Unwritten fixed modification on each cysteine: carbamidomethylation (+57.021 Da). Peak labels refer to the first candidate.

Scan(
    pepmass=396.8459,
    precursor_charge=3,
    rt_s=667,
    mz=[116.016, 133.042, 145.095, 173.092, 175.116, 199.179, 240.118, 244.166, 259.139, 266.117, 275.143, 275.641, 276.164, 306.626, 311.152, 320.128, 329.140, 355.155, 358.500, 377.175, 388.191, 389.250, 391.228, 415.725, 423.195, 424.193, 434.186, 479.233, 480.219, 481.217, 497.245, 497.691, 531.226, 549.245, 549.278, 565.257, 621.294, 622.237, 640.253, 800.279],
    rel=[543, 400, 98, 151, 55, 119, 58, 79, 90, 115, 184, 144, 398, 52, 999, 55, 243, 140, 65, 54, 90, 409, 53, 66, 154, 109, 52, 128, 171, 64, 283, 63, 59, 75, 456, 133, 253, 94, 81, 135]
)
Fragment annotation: 175.116 is y1+ +R, 276.164 is y2+ +T, 389.250 is y3+ +L, 549.278 is y4+ +C, 275.143 is y4++, 355.155 is y5++ +C, 423.195 is b4+, 480.219 is b5+ +G, 640.253 is b6+ +C, 800.279 is b7+ +C, 259.139 is y2-NH3+, 622.237 is b6-H2O+, 133.042 is imm. C(cam)
Peptide: HIGDGCCLTR
Confidence: 99%
Elemental formula: C46H77N17O16S2 | Monoisotopic mass: 1187.5176 Da | Mass error: -1.4 ppm | Explained intensity: 40% | Bond coverage: 6 of 9 | Protein match: Thiol S-methyltransferase TMT1B (TMT1B, Q6UX53) | Residues whose order the peaks leave open: H1-D4

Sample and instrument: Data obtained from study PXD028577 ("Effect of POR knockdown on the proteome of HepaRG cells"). Organism of origin: Homo sapiens. Recorded for this sample: strain: HepaRG; material: differentiated HepaRG cells. Digestion was done with trypsin. MS/MS acquired on 6550 iFunnel Q-TOF LC/MS.